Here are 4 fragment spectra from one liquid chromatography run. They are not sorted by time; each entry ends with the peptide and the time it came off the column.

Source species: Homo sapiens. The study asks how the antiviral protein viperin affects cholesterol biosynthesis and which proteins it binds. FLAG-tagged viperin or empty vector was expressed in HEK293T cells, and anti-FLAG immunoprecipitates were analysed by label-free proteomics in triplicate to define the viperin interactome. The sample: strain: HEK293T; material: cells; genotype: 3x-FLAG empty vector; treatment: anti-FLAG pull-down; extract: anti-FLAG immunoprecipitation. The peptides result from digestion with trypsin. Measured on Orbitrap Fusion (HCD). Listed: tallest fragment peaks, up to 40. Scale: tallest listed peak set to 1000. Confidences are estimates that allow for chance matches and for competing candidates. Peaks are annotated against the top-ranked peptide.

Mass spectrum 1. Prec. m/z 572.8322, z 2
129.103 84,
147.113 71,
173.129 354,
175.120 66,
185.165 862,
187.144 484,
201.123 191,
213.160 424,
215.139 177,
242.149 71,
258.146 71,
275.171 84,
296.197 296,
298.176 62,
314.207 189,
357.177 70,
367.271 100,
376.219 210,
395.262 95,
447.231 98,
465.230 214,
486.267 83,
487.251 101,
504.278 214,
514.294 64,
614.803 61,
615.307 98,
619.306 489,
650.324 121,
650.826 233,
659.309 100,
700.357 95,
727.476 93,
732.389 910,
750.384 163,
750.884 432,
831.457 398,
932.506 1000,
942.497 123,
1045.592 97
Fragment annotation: y1-H2O+ 129.10 | y1+ 147.11 | int TV-CO 173.13 | a2+ 185.17 | int LT-CO 187.14 | int TV 201.12 | b2+ 213.16 | int LT 215.14 | y2-NH3+ 258.15 | y2+ 275.17 | b3-H2O+ 296.20 | b3+ 314.21 | int IN[Deamidated]Q 357.18 | y3+ 376.22 | b4-H2O+ 395.26 | y4-H2O+ 486.27 | y4-NH3+ 487.25 | y4+ 504.28 | y9-H2O++ 514.29 | y5+ 619.31 | y6+ 732.39 | y7+ 831.46 | y8+ 932.51 | y9+ 1045.59
Best match: VLTVIN[Deamidated]QTQK [secure, 99%]
RT: 66.8 min

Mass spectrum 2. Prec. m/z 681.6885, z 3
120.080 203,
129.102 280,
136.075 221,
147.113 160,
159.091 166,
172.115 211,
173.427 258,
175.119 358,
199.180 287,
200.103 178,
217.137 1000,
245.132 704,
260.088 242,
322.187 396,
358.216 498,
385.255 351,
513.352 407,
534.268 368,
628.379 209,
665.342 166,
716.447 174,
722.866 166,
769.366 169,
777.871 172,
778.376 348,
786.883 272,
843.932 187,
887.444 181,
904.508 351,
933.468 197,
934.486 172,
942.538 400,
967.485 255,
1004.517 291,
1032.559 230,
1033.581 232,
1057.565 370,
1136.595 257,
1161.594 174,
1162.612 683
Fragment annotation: y1+ 175.12 | a2+ 217.14 | b2+ 245.13 | int DGS 260.09 | b3+ 358.22 | y3+ 385.26 | y4+ 513.35 | y5+ 628.38 | y12++ 665.34 | y14-H2O++ 777.87 | y14-NH3++ 778.38 | y14++ 786.88 | y8+ 942.54 | y9+ 1057.57
Best match: MILIQDGSQN[Deamidated]TNVDKPLR [secure, 98%]
RT: 90.1 min

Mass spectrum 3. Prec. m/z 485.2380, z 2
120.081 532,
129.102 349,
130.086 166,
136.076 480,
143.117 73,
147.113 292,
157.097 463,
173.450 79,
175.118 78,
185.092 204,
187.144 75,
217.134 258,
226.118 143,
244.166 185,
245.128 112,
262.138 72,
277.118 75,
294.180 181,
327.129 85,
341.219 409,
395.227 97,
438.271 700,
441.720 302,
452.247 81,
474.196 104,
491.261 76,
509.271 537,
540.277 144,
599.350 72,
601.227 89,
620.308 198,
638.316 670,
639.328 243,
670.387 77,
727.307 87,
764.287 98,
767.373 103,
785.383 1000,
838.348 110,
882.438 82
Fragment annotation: F immonium 120.08 | y1-H2O+ 129.10 | y1-NH3+ 130.09 | y1+ 147.11 | a2+ 157.10 | b2+ 185.09 | int PF-CO 217.13 | int PF 245.13 | int FE 277.12 | y2+ 294.18 | y3+ 395.23 | y8++ 441.72 | y4+ 452.25 | y5-H2O+ 491.26 | y5+ 509.27 | y6-H2O+ 620.31 | y6+ 638.32 | y7-H2O+ 767.37 | y7+ 785.38 | y8+ 882.44
Best match: SPFEGGTFK [secure, 99%]
RT: 66.1 min

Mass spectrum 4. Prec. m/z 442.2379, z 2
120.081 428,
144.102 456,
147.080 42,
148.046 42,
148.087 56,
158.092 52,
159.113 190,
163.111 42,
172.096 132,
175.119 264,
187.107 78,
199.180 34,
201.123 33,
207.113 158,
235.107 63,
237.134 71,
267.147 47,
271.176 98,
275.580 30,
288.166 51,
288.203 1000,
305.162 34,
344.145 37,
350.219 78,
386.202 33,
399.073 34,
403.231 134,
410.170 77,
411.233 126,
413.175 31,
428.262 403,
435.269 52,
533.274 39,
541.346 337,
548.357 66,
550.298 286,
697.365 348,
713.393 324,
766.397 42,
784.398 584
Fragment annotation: F immonium 120.08 | y1-NH3+ 158.09 | a2+ 159.11 | y1+ 175.12 | b2+ 187.11 | int SF-CO 207.11 | int SF 235.11 | y2-NH3+ 271.18 | y2+ 288.20 | y3-NH3+ 386.20 | y3+ 403.23 | int FFD 410.17 | y4-NH3+ 533.27 | y4+ 550.30 | y5+ 697.37 | y6-H2O+ 766.40 | y6+ 784.40
Best match: VSFFDLR [secure, 99%]
RT: 113.5 min